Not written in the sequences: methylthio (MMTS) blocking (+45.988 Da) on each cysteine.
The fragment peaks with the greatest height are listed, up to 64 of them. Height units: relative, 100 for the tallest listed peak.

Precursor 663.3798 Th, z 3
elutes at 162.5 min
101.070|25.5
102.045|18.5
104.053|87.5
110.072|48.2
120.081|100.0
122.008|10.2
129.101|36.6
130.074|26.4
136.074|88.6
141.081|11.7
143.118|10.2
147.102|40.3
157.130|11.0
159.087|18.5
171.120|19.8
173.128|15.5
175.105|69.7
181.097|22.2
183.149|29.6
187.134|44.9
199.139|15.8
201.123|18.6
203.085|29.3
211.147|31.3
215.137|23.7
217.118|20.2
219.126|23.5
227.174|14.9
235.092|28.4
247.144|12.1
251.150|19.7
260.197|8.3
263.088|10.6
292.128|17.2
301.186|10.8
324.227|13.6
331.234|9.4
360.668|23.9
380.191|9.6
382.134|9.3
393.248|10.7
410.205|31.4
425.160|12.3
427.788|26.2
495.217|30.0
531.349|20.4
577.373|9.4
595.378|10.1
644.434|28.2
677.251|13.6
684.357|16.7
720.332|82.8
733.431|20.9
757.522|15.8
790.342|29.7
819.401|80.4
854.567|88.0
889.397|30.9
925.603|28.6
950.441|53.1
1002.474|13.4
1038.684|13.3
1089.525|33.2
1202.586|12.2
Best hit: IHEDPQVMLAPLISIALK
How sure: 0.99
Modifications: none | Elemental formula: C91H154N22O25S | Calculated mass: 1987.1176 Da | Mass error: -0.0 ppm | Cleavages seen: 13 of 17 | Measured neutral mass: 1987.118 Da
Assigned peaks: y2+ = 260.197, y3+ = 331.234, y5+ = 531.349, y6+ = 644.434, y7+ = 757.522, y8+ = 854.567, y8++ = 427.788, y9+ = 925.603, y10+ = 1038.684, b2+ = 251.150, b3+ = 380.191, b4+ = 495.217, b6+ = 720.332, b6++ = 360.668, b7+ = 819.401, b7++ = 410.205, b8+ = 950.441, y1-H2O+ = 129.101, int(PLI) = 324.227, int(HED) = 382.134, int(PLISIA) = 595.378, Imm-Q = 101.070, Imm-M = 104.053, Imm-H = 110.072

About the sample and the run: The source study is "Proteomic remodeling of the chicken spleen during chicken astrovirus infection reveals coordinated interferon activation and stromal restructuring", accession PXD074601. Sample species: Gallus gallus. The study asks how chicken astrovirus infection, linked to white chick syndrome, changes the spleen proteome. Twenty-one-day-old specific-pathogen-free White Leghorn chickens were orally infected with the virus or given PBS, and spleens taken 4 days later were compared by label-free quantitative proteomics and integrated with earlier RNA-seq data. Conditions of this sample: strain: specific-pathogen-free White Leghorn; material: spleen; time: 4 days post-infection. Proteolysis: trypsin. Spectra were acquired on Q Exactive.